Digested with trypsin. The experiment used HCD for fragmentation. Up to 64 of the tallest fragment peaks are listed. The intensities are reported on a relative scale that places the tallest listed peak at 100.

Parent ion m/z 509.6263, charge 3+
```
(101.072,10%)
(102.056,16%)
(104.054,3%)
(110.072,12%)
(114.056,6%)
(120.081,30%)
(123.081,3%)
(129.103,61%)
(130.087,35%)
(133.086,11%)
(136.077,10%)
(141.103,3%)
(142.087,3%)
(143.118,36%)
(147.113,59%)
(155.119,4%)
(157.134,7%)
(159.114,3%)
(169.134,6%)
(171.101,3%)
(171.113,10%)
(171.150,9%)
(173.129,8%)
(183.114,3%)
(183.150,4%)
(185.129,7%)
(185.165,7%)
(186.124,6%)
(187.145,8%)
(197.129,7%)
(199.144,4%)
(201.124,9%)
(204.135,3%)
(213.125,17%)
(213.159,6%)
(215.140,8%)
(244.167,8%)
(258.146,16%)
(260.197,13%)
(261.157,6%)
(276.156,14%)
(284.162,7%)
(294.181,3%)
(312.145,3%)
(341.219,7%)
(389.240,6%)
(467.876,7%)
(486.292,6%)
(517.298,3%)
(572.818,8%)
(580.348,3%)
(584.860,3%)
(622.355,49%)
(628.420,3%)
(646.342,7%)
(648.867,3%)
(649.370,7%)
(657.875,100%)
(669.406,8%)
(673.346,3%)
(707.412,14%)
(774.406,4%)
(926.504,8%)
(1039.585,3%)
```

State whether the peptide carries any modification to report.
Reportable modification: yes; acetylation on the N-terminus.

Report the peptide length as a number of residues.
A total of 13 residues.

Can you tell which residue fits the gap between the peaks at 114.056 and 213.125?
A residue mass of 99.068, that of valine (V), matches the observed gap of 99.069.

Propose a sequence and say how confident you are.
[Acetyl]-AVAVRTLQEQLEK
Confidence: 99%
Other possibilities: nothing close

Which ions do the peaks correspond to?
Q immonium at 101.072, E immonium at 102.056, b1 at 114.056, y1-H2O at 129.103, y1-NH3 at 130.087, int(VA-CO) at 143.118, y1 at 147.113, int(VA) at 171.113, a2 at 185.129, int(TL-CO) at 187.145, int(TL-H2O) at 197.129, b2 at 213.125, int(TL) at 215.140, y2-H2O at 258.146, y2 at 276.156, b3 at 284.162, y3 at 389.240, y4 at 517.298, y9^2 at 572.818, y10^2 at 622.355, y5 at 646.342, y11-H2O^2 at 648.867, y11-NH3^2 at 649.370, y11^2 at 657.875, y12^2 at 707.412, y6 at 774.406

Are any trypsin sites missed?
Missed cleavages: 1; C-terminal to R5.

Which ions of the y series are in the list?
y1, y2, y3, y4, y5, y6, y9, y10, y11 and y12.